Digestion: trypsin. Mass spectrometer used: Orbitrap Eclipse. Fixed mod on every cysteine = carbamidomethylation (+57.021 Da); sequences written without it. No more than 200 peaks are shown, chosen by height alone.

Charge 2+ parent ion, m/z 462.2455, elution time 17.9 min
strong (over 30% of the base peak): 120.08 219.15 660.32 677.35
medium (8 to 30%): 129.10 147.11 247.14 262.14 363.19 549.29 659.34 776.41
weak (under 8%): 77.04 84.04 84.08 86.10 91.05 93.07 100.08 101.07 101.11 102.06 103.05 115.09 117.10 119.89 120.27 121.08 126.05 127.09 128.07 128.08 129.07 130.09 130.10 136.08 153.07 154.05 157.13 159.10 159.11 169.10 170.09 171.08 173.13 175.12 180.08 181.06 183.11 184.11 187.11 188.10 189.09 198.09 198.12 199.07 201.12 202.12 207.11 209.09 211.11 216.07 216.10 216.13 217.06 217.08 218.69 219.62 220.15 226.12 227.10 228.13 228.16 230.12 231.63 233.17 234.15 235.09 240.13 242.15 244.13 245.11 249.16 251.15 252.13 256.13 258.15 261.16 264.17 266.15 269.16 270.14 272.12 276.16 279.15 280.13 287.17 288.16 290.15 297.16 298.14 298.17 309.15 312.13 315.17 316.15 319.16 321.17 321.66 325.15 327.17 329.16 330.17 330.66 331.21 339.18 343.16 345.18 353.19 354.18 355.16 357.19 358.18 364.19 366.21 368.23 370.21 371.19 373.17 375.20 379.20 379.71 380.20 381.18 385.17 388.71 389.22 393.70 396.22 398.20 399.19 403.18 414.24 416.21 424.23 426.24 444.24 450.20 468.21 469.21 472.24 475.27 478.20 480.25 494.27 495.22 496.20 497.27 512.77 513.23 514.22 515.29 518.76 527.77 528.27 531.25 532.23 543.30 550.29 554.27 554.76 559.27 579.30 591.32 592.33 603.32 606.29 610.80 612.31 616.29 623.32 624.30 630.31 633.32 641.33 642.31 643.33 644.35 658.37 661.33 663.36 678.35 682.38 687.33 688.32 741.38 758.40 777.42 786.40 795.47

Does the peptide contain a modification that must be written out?
None to report.

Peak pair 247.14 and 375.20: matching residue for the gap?
The residue mass of glutamine (Q) is 128.06, which matches the gap of 128.06.

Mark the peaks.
[(147.11, "y1"), (262.14, "y2"), (363.19, "y3"), (231.63, "y4++"), (549.29, "y5"), (677.35, "y6"), (339.18, "y6++"), (776.41, "y7"), (388.71, "y7++"), (247.14, "b2"), (375.20, "b3"), (129.10, "y1-H2O"), (130.09, "y1-NH3"), (244.13, "y2-H2O"), (245.11, "y2-NH3"), (345.18, "y3-H2O"), (659.34, "y6-H2O"), (660.32, "y6-NH3"), (330.17, "y6-H2O++"), (330.66, "y6-NH3++"), (758.40, "y7-H2O"), (380.20, "y7-NH3++"), (357.19, "b3-H2O"), (358.18, "b3-NH3"), (543.30, "b5-H2O"), (219.15, "a2"), (159.11, "int. SV-CO"), (169.10, "int. SV-H2O"), (173.13, "int. VT-CO"), (183.11, "int. VT-H2O"), (187.11, "int. SV"), (188.10, "int. QS-CO"), (189.09, "int. TD-CO"), (198.09, "int. QS-H2O"), (199.07, "int. TD-H2O"), (201.12, "int. VT"), (216.10, "int. QS"), (217.08, "int. TD"), (228.13, "int. VQ"), (270.14, "int. SVT-H2O"), (288.16, "int. SVT"), (297.16, "int. VQS-H2O"), (315.17, "int. VQS"), (403.18, "int. SVTD"), (414.24, "int. VQSV"), (416.21, "int. QSVT"), (84.04, "imm Q-NH3"), (84.08, "imm K-NH3"), (101.07, "imm Q"), (101.11, "imm K"), (120.08, "imm F"), (121.08, "imm F isotope"), (130.10, "y1-H2O isotope"), (220.15, "a2 isotope"), (364.19, "y3 isotope"), (389.22, "y7++ isotope"), (550.29, "y5 isotope"), (661.33, "y6-NH3 isotope"), (678.35, "y6 isotope"), (777.42, "y7 isotope")]

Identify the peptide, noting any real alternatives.
FVQSVTDK
How sure: 0.99